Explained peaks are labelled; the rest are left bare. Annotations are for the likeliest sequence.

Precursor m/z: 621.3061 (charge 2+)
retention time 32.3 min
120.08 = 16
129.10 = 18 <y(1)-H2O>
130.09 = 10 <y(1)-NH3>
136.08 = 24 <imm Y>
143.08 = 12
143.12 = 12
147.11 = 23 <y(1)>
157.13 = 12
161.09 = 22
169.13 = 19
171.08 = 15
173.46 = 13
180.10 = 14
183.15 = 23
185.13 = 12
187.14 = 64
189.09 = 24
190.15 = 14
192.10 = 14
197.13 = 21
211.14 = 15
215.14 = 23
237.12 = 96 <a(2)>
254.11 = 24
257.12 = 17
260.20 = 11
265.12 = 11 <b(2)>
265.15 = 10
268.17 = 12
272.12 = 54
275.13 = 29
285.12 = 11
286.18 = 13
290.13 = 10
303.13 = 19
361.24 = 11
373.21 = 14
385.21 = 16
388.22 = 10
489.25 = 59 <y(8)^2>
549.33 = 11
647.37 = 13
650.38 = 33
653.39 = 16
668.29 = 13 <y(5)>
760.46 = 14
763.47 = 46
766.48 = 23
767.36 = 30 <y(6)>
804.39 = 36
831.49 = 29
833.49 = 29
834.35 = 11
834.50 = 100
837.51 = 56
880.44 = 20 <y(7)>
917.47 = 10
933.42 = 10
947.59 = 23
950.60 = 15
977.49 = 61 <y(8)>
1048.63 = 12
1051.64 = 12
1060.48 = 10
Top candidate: TYPLVNDYEK (prob. 0.99)
Calculated monoisotopic mass: 1240.5976 Da | Precursor mass error: +0.1 ppm | Share of listed intensity explained: 25% | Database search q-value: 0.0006 | Observed mass: 1240.598 Da

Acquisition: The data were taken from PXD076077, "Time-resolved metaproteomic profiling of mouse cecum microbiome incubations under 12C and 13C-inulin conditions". The proteins had been digested by trypsin. Data were collected with HCD fragmentation on Orbitrap Fusion.